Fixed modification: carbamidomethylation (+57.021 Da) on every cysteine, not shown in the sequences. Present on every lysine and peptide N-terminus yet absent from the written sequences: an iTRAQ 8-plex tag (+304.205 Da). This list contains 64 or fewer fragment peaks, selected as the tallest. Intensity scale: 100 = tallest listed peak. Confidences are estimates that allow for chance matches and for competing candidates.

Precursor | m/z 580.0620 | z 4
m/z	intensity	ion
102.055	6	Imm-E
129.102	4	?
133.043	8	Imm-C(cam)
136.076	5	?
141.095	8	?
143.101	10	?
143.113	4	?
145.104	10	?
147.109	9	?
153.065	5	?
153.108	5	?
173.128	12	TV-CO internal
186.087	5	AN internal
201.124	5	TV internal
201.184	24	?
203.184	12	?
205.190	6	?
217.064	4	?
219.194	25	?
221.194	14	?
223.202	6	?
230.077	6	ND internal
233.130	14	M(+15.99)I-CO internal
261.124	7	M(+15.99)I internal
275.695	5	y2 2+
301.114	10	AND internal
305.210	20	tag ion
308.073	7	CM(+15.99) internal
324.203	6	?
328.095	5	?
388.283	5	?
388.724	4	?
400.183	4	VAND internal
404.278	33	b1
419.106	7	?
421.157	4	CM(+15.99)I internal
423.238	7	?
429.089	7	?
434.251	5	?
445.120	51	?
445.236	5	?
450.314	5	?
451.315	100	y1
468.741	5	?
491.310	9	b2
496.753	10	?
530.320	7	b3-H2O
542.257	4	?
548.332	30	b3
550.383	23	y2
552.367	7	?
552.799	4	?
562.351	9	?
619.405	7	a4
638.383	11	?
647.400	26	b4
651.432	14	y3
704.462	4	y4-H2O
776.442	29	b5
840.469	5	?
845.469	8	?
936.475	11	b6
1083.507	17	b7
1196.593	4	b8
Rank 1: VSGVECM(+15.99)IVANDATVK
Probability: 0.99
Other possibilities: -
Monoisotopic mass: 2316.2279 Da
Precursor error: -3.9 ppm
Matched intensity: 57%
Backbone bonds with an ion: 11 of 15
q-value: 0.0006
Protein match: Methylcrotonoyl-CoA carboxylase beta chain, mitochondrial (Mccc2, Q5XIT9)
Residues: 126-141
Neutral mass: 2316.219 Da

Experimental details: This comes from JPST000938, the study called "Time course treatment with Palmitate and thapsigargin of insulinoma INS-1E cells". Derived from Rattus rattus. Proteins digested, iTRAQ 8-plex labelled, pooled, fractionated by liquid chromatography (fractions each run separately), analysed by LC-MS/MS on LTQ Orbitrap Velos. Sample details: material: INS-1E insulinoma cells; strain: INS-1E. Proteolysis was carried out with trypsin. Tandem mass spectra were obtained on LTQ Orbitrap Velos by means of HCD fragmentation.